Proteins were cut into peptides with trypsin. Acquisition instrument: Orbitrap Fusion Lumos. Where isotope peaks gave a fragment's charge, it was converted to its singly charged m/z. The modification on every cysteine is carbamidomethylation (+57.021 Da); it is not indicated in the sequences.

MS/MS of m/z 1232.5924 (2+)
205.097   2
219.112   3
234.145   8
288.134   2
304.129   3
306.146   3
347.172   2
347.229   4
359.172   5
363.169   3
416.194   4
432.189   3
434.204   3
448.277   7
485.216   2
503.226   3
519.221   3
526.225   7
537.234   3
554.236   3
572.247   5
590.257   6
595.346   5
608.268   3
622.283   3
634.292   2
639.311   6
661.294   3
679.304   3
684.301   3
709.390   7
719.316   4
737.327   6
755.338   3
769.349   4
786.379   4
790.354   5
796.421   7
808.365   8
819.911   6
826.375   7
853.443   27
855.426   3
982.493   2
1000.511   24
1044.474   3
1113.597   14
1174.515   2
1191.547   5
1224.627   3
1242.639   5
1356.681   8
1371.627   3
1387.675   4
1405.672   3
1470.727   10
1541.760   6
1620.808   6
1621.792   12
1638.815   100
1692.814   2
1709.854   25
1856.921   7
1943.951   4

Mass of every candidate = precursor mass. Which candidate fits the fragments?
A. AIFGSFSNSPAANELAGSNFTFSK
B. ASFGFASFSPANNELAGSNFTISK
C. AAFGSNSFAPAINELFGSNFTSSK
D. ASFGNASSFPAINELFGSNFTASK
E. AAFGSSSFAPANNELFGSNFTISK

E

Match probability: 99%
Ions assigned: 205.097 = FG internal | 219.112 = AF internal | 234.145 = y2 | 288.134 = SFA-H2O internal | 306.146 = SFA internal | 347.172 = b4 | 347.229 = y3 | 363.169 = NFT internal | 416.194 = b5-H2O | 434.204 = b5 | 448.277 = y4 | 503.226 = b6-H2O | 526.225 = PANNE internal | 590.257 = b7-H2O | 595.346 = y5 | 608.268 = b7 | 639.311 = PANNEL internal | 709.390 = y6 | 737.327 = b8-H2O | 755.338 = b8 | 796.421 = y7 | 808.365 = b9-H2O | 819.911 = y15^2 | 826.375 = b9 | 853.443 = y8 | 855.426 = y16^2 | 982.493 = y9-H2O | 1000.511 = y9 | 1113.597 = y10 | 1224.627 = y11-H2O | 1242.639 = y11 | 1356.681 = y12 | 1470.727 = y13 | 1541.760 = y14 | 1620.808 = y15-H2O | 1621.792 = y15-NH3 | 1638.815 = y15 | 1692.814 = y16-NH3 | 1709.854 = y16 | 1856.921 = y17 | 1943.951 = y18